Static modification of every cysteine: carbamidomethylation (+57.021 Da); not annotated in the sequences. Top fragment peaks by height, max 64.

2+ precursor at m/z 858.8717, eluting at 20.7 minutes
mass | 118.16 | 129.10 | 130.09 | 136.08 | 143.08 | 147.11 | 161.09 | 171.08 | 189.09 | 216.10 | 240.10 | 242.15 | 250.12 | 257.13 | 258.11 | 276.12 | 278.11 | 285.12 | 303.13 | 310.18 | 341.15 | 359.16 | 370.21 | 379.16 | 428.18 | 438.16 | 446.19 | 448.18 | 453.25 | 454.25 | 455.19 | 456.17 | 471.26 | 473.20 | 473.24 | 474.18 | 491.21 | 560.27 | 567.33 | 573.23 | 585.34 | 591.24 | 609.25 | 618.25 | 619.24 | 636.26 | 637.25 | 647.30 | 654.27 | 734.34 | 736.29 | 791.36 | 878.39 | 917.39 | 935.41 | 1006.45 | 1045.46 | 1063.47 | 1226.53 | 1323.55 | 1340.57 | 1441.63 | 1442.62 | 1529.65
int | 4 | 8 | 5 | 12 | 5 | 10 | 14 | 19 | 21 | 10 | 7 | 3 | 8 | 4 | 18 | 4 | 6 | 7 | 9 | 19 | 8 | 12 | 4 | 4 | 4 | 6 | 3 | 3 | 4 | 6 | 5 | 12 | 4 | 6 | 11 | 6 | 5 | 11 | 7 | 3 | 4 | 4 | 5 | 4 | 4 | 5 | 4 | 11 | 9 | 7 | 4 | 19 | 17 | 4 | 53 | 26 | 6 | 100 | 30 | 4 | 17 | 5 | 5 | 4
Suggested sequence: TSSTNYGAGSGSSSYYK
Chance of being right: 99%
Runners-up: -
Chemical formula: C72H105N19O30
Calculated mass: 1715.7275 Da
Explained intensity: 80%
Cleavages seen: 15 of 16
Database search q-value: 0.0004
From protein: Major antigen-like (LOC116302485, A0A6P8ILG1)
Location: 17-33
Cleavage: one end was not made by the enzyme
Order not shown by the fragments: T1-S2
Ions assigned: 147.11 is y1; 310.18 is y2; 473.24 is y3; 560.27 is y4; 647.30 is y5; 734.34 is y6; 791.36 is y7; 878.39 is y8; 935.41 is y9; 1006.45 is y10; 1063.47 is y11; 1226.53 is y12; 1340.57 is y13; 1441.63 is y14; 189.09 is b2; 276.12 is b3; 491.21 is b5; 654.27 is b6; 129.10 is y1-H2O; 130.09 is y1-NH3; 1045.46 is y11-H2O; 1323.55 is y13-NH3; 171.08 is b2-H2O; 258.11 is b3-H2O; 359.16 is b4-H2O; 473.20 is b5-H2O; 474.18 is b5-NH3; 636.26 is b6-H2O; 637.25 is b6-NH3; 161.09 is a2; 216.10 is internal-TN; 250.12 is internal-NY-CO; 278.11 is internal-NY; 285.12 is internal-STN-H2O; 303.13 is internal-STN; 379.16 is internal-TNY; 136.08 is imm(Y)

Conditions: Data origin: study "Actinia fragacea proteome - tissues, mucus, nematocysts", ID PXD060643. Source organism: Actinia fragacea. Conditions of this sample: extract: SDT buffer protein extract, trypsin digest. Protease used: trypsin. MS2 spectra: HCD, acquired on Q Exactive HF.